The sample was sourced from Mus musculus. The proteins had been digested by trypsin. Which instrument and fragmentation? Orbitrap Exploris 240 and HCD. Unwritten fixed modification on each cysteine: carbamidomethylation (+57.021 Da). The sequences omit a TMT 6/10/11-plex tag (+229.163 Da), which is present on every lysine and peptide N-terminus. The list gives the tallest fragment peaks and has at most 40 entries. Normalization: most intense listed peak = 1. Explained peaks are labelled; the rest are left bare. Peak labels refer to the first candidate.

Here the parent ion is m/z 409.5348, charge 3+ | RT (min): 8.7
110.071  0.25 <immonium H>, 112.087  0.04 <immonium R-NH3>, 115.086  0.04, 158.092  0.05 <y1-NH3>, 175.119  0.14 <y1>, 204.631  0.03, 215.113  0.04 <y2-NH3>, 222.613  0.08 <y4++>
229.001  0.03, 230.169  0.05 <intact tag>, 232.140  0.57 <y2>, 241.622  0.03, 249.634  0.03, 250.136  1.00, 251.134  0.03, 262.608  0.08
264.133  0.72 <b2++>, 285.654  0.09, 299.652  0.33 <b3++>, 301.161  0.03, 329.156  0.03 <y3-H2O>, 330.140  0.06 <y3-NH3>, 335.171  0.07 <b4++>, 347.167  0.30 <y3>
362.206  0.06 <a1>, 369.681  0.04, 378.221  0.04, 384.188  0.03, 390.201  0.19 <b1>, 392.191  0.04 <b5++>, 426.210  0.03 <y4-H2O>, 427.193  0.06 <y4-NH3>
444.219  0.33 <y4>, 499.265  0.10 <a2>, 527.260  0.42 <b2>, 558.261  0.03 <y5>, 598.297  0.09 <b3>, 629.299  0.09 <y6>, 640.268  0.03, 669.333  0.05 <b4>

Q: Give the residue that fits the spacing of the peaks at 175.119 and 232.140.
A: Gap of 57.021 observed, consistent with residue mass 57.021 for glycine (G).

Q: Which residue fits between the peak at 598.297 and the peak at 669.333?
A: They sit 71.036 apart, and that matches alanine (A) (residue mass 71.037).

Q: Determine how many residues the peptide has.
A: Residues: 9.

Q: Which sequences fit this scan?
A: CHAANPN[Deamidated]GR
Certainty: 99%

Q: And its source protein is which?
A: Fibrinogen beta chain (Fgb, Q8K0E8), residues 427 to 435.

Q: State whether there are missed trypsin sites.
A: No site was missed.

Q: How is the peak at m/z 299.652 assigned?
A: For m/z 299.652, the assignment is b3++: the first 3 residues (CHA), charge 2+.

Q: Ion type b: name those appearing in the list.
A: b1, b2, b3, b4 and b5.